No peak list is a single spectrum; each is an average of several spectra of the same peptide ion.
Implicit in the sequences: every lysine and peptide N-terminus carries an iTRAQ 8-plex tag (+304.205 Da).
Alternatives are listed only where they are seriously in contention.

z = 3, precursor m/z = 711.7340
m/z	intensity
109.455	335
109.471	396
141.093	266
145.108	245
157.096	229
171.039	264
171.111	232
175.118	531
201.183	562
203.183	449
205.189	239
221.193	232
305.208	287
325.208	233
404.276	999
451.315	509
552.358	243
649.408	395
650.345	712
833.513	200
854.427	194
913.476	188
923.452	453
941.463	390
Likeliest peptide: VMDFGSVFLPSPTK
Reliability: almost certain
Calculated monoisotopic mass: 2132.1801 Da
Organism: Arabidopsis thaliana
Residues whose order the peaks leave open: M2-D3, F4-G5, V7-L9, P10-S11
Ions assigned: tag ion 305.208; y3 2+ 325.208; b1 404.276; y1 451.315; y2 552.358; y3 649.408; b3 650.345; y5 833.513; b5 854.427; a6 913.476; b6-H2O 923.452; b6 941.463

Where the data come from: Origin (species): Arabidopsis thaliana. The method of fragmentation was HCD.